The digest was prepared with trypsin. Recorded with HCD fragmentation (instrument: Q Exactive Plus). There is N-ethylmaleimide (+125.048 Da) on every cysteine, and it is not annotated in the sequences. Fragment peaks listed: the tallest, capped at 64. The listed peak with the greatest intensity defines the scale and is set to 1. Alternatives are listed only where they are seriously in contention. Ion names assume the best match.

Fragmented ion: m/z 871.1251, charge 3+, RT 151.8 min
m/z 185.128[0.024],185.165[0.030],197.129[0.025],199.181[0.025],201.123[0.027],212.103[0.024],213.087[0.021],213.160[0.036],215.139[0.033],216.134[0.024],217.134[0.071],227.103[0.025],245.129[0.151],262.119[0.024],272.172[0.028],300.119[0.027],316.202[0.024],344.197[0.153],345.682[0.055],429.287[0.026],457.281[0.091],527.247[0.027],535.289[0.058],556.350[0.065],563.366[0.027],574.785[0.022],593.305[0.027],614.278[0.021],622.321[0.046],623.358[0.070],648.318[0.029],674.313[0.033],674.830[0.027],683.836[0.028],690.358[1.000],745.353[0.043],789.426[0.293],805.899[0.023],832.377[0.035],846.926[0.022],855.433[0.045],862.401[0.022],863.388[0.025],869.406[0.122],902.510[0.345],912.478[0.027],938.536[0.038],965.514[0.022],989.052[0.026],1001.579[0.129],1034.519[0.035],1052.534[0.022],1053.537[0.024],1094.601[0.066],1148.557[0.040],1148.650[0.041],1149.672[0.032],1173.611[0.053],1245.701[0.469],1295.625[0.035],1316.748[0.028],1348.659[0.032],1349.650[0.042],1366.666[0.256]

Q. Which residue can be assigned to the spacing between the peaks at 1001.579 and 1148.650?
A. The gap amounts to 147.071; the matching residue is phenylalanine (F) at residue mass 147.068.

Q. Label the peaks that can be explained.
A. 185.17 = internal VL-CO | 197.13 = internal VP | 201.12 = internal SL | 213.09 = internal PD | 213.16 = internal VL | 216.13 = b2 | 245.13 = y4-NH3++ | 262.12 = internal NF | 272.17 = y2 | 300.12 = internal SPD | 344.20 = internal PFV | 345.68 = y6++ | 457.28 = internal PFVL | 527.25 = internal PDSLN | 535.29 = b5 | 556.35 = internal PFVLV | 574.79 = b11++ | 593.31 = y5 | 622.32 = b6 | 623.36 = y11++ | 648.32 = b12++ | 674.31 = internal PDSLNF | 674.83 = b13-H2O++ | 683.84 = b13++ | 690.36 = y6 | 789.43 = y7 | 805.90 = b15++ | 846.93 = b16-NH3++ | 855.43 = b16++ | 902.51 = y8 | 1001.58 = y9 | 1034.52 = b10 | 1148.56 = b11 | 1148.65 = y10 | 1245.70 = y11 | 1295.63 = b12 | 1316.75 = y12 | 1348.66 = b13-H2O | 1349.65 = b13-NH3 | 1366.67 = b13

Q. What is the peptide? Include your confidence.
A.
- SKTAFSPDSLNFAPFVLVPSSFPR [99%]

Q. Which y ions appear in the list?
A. y2, y5, y6, y7, y8, y9, y10, y11 and y12.

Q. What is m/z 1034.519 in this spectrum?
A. The m/z 1034.519 peak is b10, meaning the first 10 residues (SKTAFSPDSL), charge 1+.